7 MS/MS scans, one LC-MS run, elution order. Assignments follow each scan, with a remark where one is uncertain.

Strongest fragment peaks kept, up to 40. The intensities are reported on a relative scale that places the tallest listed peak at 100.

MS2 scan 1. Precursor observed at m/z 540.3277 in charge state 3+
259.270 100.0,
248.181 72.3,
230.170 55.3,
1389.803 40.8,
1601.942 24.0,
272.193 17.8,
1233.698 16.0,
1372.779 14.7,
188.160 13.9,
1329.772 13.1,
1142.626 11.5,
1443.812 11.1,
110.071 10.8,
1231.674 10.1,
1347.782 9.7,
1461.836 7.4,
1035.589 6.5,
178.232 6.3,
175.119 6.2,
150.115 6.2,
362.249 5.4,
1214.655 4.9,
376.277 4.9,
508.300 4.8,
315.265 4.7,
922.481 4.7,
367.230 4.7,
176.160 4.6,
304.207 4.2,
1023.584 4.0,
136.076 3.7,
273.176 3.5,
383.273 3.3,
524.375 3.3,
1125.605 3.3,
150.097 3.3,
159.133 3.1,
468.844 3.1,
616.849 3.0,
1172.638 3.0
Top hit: no peptide assigned

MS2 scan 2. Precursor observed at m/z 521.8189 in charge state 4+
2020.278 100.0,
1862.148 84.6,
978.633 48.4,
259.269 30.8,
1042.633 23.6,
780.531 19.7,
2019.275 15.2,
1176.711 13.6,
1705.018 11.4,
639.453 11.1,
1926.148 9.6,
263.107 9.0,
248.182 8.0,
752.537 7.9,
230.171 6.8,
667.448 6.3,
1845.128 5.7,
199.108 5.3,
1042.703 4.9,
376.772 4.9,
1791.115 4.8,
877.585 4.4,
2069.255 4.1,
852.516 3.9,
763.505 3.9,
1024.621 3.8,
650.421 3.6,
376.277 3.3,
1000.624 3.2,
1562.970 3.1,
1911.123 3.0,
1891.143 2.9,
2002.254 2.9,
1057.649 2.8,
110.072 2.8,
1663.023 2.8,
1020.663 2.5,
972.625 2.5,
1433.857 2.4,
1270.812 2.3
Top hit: [TMT6plex]-K[TMT6plex]LGNEGFM[Oxidation]K[TMT6plex]K[TMT6plex], probability 30%
Fragment matches:
230.171  whole tag
376.277  y1
972.625  a5
1000.624  b5
1020.663  y5-CH4SO
1042.633  parent 2+
1057.649  b6
1433.857  y9-CH4SO

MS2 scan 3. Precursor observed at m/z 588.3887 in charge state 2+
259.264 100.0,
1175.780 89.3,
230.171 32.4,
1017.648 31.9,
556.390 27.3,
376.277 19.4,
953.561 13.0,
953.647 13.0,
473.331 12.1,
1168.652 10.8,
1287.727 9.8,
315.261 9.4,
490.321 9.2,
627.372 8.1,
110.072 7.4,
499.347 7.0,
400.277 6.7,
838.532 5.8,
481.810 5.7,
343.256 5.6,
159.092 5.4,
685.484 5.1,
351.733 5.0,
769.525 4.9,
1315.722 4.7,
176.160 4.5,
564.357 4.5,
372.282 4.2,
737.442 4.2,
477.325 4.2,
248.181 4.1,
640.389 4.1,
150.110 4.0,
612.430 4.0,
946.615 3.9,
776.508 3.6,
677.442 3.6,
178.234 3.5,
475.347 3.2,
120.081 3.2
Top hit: [TMT6plex]-GLVLTSK[TMT6plex], probability 70%
Fragment matches:
230.171  whole tag
372.282  a2
376.277  y1
400.277  b2
499.347  b3
564.357  y3
612.430  b4
677.442  y4
776.508  y5
1175.780  parent

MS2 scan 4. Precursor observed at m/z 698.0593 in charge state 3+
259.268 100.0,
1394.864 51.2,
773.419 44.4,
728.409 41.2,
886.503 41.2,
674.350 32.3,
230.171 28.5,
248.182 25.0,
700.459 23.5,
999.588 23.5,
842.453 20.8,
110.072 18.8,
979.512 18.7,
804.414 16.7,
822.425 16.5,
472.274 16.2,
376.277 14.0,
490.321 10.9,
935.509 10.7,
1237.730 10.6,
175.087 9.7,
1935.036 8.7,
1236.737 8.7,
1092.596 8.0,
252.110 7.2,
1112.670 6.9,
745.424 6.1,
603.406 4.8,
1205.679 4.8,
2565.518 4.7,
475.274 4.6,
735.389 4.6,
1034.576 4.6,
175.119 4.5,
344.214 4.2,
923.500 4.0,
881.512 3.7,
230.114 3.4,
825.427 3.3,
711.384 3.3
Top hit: unidentified

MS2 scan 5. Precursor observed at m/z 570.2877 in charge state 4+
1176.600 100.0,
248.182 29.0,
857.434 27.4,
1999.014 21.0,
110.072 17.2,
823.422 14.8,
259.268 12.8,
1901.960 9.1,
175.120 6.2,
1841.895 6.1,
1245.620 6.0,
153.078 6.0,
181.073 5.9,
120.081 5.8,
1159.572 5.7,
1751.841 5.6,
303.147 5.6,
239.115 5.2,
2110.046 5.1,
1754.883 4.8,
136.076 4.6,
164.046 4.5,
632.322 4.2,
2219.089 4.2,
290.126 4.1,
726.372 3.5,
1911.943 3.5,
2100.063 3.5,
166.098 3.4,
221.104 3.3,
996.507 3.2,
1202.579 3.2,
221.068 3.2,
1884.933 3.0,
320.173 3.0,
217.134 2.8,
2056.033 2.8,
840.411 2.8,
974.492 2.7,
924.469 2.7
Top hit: no confident match

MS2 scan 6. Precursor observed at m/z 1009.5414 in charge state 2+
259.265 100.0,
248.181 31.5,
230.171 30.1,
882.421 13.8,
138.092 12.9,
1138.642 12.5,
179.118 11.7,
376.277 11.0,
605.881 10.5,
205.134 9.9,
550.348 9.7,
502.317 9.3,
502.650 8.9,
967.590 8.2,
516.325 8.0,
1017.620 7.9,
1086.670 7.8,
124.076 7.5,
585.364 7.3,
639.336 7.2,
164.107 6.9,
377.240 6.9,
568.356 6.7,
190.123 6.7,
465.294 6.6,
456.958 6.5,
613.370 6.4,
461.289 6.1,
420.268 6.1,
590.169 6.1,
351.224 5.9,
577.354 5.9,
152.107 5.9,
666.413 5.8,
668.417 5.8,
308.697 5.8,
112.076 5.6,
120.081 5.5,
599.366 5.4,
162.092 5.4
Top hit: not identified

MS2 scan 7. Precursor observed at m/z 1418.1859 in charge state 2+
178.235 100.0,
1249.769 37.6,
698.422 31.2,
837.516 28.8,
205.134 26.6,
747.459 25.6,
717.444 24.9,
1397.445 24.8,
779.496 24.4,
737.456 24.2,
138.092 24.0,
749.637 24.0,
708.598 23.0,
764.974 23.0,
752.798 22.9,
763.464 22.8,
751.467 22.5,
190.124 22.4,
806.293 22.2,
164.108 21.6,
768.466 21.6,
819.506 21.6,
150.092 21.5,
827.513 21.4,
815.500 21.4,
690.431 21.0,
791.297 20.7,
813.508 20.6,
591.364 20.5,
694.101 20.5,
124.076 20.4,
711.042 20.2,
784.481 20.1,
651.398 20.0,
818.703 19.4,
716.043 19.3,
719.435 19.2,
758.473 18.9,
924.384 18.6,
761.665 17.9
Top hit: no confident match

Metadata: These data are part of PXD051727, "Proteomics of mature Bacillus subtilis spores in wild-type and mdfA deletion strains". The analysed material came from Bacillus subtilis PY79. Experimental condition: strain: PY79; material: mature spores; extract: high pH reversed-phase peptide fraction; fraction: 7. Peptides were produced with trypsin as the protease. Acquisition was done on Orbitrap Fusion.